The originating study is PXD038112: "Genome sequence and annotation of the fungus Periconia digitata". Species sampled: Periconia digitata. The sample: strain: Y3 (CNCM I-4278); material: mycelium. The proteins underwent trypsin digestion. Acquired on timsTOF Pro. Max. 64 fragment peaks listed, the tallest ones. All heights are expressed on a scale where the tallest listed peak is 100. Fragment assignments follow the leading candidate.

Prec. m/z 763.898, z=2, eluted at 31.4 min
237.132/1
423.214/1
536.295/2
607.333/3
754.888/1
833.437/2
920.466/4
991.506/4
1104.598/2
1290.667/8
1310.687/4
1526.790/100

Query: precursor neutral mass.
The m/z less the proton mass (1.00728), all multiplied by 2, is 1525.781 Da.

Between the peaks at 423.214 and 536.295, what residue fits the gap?
Gap: 113.081 | Match: leucine or isoleucine (L/I) | Residue mass: 113.084

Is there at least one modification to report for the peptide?
The answer is no.

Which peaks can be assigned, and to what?
833.437 = y7, 1104.598 = y10, 1290.667 = y11, 237.132 = b2, 423.214 = b3, 536.295 = b4, 607.333 = b5, 920.466 = b8, 991.506 = b9, 754.888 = prec-H2O++, 1526.790 = prec

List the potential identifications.
HVWLASPEAEFLK (prob. 99%)

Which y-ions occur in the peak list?
y7, y10 and y11.